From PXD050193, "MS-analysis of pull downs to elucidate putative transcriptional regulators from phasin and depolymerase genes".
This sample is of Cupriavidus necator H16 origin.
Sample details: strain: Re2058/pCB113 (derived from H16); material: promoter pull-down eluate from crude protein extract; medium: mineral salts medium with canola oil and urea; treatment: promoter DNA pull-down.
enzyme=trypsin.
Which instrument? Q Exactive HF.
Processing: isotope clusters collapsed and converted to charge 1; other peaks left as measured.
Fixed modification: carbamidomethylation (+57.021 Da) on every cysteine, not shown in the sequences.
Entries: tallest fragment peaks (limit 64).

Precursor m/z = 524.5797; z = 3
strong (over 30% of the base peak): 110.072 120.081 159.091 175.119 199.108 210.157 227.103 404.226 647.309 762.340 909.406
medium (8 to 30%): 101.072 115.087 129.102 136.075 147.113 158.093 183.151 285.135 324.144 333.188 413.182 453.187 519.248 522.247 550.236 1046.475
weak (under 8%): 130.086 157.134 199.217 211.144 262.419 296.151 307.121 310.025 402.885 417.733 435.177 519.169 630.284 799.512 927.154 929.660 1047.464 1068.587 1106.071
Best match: LPEWHFDQDAGTR - 99%
Modifications: none | Precursor mass error: +0.5 ppm | Backbone bonds with an ion: 9 of 12 | Protein: DNA mismatch repair protein MutS (mutS, Q0KCC0) | Location: 211-223 | Neutral mass: 1570.717 Da | Residues the ladder does not order: L1-P2, E3-W4, G11-T12
Peak labels: 101.072: imm(Q), 110.072: imm(H), 120.081: imm(F), 158.093: y1-NH3+, 159.091: imm(W), 175.119: y1+, 183.151: a2+, 199.108: internal PE-CO, 211.144: b2+, 227.103: internal PE, 285.135: internal HF, 296.151: internal WH-CO, 324.144: internal WH, 333.188: y3+, 404.226: y4+, 413.182: internal PEW, 435.177: internal EWH-H2O, 453.187: internal EWH, 519.248: y5+, 630.284: y6-NH3+, 647.309: y6+, 762.340: y7+, 909.406: y8+, 1046.475: y9+